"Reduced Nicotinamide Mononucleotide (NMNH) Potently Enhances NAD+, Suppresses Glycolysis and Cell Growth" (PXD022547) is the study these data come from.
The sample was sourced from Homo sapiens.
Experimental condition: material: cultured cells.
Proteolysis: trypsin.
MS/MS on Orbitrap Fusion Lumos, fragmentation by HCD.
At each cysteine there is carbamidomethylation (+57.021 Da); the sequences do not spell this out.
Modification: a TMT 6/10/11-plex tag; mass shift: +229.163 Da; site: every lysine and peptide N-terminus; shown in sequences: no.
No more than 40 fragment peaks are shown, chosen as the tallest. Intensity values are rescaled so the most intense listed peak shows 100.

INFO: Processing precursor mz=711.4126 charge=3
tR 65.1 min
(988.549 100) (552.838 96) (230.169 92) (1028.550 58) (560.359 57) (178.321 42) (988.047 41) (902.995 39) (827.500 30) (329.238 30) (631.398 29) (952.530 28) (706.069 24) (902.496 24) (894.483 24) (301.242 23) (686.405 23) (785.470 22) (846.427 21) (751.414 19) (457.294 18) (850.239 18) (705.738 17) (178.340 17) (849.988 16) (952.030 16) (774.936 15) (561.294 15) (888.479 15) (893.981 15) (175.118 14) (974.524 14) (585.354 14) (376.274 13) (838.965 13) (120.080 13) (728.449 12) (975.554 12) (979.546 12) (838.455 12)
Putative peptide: VQQTVQDLFGRAPSK [0.99]
PTMs: only the fixed ones | Formula: C89[13C]8H160N24[15N]2O27 | Calculated mass: 2131.2155 Da | Precursor error: +0.2 ppm | Matched intensity: 62% | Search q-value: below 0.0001 | Observed mass: 2131.216 Da
Ions assigned:
(988.549 100)(unassigned) (552.838 96)(y8^2) (230.169 92)(whole tag) (1028.550 58)(b7) (560.359 57)(y3) (178.321 42)(unassigned) (988.047 41)(unassigned) (902.995 39)(y14^2 M+1) (827.500 30)(y6-NH3) (329.238 30)(b1) (631.398 29)(y4) (952.530 28)(unassigned) (706.069 24)(p-NH3^3 M+1) (902.496 24)(y14^2) (894.483 24)(y14-NH3^2 M+1) (301.242 23)(a1) (686.405 23)(b4) (785.470 22)(b5) (846.427 21)(unassigned) (751.414 19)(b11^2) (457.294 18)(b2) (850.239 18)(unassigned) (705.738 17)(p-NH3^3) (178.340 17)(unassigned) (849.988 16)(unassigned) (952.030 16)(unassigned) (774.936 15)(unassigned) (561.294 15)(unassigned) (888.479 15)(unassigned) (893.981 15)(y14-NH3^2) (175.118 14)(unassigned) (974.524 14)(unassigned) (585.354 14)(b3) (376.274 13)(y1) (838.965 13)(unassigned) (120.080 13)(imm(F)) (728.449 12)(unassigned) (975.554 12)(unassigned) (979.546 12)(unassigned) (838.455 12)(y13^2)